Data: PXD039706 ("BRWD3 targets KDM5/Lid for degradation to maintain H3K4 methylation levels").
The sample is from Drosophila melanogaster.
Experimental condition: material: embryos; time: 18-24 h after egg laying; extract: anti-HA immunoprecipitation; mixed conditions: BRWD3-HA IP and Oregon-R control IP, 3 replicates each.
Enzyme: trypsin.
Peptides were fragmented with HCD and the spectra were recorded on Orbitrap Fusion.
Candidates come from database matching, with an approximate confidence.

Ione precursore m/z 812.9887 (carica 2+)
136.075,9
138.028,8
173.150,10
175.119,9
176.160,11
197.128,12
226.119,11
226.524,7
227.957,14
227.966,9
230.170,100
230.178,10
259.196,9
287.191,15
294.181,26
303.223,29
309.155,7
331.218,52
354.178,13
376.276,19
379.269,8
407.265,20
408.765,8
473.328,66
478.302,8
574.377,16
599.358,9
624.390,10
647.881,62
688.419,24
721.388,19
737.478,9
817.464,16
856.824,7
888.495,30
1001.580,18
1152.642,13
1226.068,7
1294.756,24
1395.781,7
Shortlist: {"(tmt)-TPPVIAENTPK(tmt)": "99%"}
Calculated mass: 1623.9602 Da
Mass error: +1.7 ppm
Matched intensity: 74%
Bonds covered: 9 of 10
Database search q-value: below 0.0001
From protein: Protein amalgam (Ama, P15364)
Protein positions: 137-147
Observed mass: 1623.963 Da
Residues whose order the peaks leave open: P3-V4
Assigned peaks:
y1 376.276
y2 473.328
y3 574.377
y4 688.419
y5 817.464
y6 888.495
y7 1001.580
y9 2+ 599.358
y10 1294.756
y10 2+ 647.881
b1 331.218
b4 624.390
b5 737.478
b9 1152.642
a1 303.223
PV internal 197.128
PPV internal 294.181
PPVI internal 407.265
PPVIA internal 478.302
intact tag 230.170